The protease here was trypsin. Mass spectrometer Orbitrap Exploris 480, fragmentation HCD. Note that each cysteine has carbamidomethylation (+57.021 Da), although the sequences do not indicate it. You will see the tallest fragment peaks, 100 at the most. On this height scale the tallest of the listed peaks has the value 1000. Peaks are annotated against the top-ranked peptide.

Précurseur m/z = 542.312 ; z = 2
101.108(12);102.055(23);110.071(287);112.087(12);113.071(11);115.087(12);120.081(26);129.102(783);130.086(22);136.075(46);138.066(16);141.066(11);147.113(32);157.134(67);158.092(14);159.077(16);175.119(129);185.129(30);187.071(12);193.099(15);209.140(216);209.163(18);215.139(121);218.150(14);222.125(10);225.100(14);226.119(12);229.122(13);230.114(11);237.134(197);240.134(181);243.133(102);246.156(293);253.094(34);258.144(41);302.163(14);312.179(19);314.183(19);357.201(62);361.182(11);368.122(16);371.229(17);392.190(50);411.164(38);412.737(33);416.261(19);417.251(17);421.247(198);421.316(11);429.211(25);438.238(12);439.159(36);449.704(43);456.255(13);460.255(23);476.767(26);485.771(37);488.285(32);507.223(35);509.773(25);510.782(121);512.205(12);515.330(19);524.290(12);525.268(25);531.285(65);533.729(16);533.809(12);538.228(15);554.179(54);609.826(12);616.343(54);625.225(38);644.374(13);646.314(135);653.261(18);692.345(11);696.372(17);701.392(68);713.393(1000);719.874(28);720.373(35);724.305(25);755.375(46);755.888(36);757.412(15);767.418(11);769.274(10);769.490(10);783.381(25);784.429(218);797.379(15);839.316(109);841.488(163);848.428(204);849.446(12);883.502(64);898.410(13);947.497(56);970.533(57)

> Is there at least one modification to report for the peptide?
No, there is none to report.

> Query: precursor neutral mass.
Mass (neutral) 1082.609 Da, computed as (m/z − 1.00728) × 2.

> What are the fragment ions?
175.119 y1 +R | 417.251 y3 +LE | 488.285 y4 +A | 616.343 y5 +Q | 713.393 y6 +P | 357.201 y6^2+ | 841.488 y7 +K | 421.247 y7^2+ | 970.533 y8 +E | 485.771 y8^2+ | 243.133 b2 +IE | 371.229 b3 +K | 158.092 y1-NH3 | 696.372 y6-NH3 | 412.737 y7-NH3^2+ | 476.767 y8-H2O^2+ | 215.139 a2 | 101.108 immonium K | 102.055 immonium E | 112.087 immonium R-NH3

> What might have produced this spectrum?
IEKPQALER (very high)

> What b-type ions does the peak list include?
b2 and b3.

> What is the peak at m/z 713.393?
The signal at m/z 713.393 is annotated y6: the last 6 residues (PQALER), charge 1+.